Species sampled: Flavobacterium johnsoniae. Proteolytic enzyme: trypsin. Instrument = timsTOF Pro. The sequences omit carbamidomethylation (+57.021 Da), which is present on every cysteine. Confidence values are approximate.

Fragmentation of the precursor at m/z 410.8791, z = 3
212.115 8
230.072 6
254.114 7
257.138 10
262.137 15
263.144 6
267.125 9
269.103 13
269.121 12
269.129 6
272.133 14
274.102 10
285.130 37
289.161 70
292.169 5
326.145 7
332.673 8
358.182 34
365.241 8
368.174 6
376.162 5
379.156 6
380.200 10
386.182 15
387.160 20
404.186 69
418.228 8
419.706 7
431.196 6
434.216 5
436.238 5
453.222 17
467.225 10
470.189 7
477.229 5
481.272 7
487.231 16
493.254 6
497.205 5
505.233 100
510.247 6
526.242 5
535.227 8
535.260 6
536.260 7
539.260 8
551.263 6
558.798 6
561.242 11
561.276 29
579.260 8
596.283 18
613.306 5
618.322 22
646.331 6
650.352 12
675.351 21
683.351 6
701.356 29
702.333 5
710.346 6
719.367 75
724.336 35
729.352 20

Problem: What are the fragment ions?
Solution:
505.233: y5
719.367: y7
289.161: y3
404.186: y4
358.182: b3-NH3
701.356: y7-H2O
618.322: y6
387.160: y4-NH3
596.283: b5-NH3
487.231: y5-H2O
386.182: int(FHT)
272.133: y3-NH3
274.102: int(TN(+0.98)G)
419.706: y8-H2O(2+)
493.254: y9-H2O(2+)
368.174: int(FHT-H2O)
558.798: y10(2+)
613.306: b5
702.333: y7-NH3

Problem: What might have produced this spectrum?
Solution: {"NLFHTITN(+0.98)GGR": "secure, 99%"}